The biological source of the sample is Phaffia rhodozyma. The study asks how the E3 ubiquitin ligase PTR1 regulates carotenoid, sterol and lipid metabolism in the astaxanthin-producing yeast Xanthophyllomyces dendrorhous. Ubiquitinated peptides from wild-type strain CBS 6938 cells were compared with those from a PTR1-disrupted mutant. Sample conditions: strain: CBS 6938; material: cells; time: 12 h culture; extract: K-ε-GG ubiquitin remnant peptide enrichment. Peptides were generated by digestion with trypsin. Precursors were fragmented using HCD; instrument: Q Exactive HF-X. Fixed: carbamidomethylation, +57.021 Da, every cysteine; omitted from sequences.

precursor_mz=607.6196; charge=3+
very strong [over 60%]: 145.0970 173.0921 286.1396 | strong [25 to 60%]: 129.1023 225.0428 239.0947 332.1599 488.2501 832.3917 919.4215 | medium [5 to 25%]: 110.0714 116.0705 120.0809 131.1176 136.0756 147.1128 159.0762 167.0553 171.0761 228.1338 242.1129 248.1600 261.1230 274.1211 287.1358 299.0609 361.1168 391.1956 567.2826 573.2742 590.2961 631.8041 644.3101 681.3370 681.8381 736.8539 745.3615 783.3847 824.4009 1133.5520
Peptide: ICEAIDSISSTASSHSR - strong, 90%
Theoretical neutral mass: 1819.8370 Da
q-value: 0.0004
Organism: Phaffia rhodozyma
Precursor neutral mass: 1819.837 Da
Stretches of unproven order: I1-C2, E3-I8, S13-R17
Fragment matches: y9 at 919.4215 | y8 at 832.3917 | y5 at 573.2742 | y6 at 644.3101 | imm H at 110.0714 | internal-CEA at 361.1168 | b2 at 274.1211 | y5^2 at 287.1358 | y7 at 745.3615